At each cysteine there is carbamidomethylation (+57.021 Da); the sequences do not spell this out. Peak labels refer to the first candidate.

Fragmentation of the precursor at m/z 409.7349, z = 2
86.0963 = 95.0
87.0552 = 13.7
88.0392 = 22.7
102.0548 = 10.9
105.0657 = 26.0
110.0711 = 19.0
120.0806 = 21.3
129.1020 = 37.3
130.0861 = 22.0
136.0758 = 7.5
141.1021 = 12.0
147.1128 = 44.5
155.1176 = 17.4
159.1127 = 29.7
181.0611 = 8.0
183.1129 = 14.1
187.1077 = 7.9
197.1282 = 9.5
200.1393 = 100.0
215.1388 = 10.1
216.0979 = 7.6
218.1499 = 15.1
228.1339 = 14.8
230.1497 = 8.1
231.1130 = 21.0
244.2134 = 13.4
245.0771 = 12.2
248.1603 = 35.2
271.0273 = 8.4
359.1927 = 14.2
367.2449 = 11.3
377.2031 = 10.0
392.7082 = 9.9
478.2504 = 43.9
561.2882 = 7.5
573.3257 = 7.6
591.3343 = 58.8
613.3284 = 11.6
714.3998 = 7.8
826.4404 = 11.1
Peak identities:
| m/z | ion |
|---|---|
| 147.11 | y1 +K |
| 248.16 | y2 +T |
| 377.20 | y3 +E |
| 478.25 | y4 +T |
| 591.33 | y5 +I |
| 228.13 | b2 +NI |
| 129.10 | y1-H2O |
| 130.09 | y1-NH3 |
| 230.15 | y2-H2O |
| 359.19 | y3-H2O |
| 231.11 | y4-NH3^2 |
| 573.33 | y5-H2O |
| 87.06 | a1 |
| 200.14 | a2 |
| 197.13 | internal IT-H2O |
| 215.14 | internal IT |
| 86.10 | L/I immonium |
| 102.05 | E immonium |
Interpretation: NIITETK
Conf.: confident
Alternative assignments: nothing close
Molecular formula: C35H63N9O13
Cleavages seen: 5 of 6
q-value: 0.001
Measured neutral mass: 817.455 Da

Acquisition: The specimen is from Entamoeba histolytica HM-1:IMSS. Experimental condition: strain: HM-1:IMSS; material: trophozoites; genotype: HA-EhRacM overexpression; treatment: DSP crosslinking; medium: BIS medium; extract: anti-HA co-immunoprecipitation eluate. Cleaved with trypsin. The data come from Orbitrap Fusion Lumos.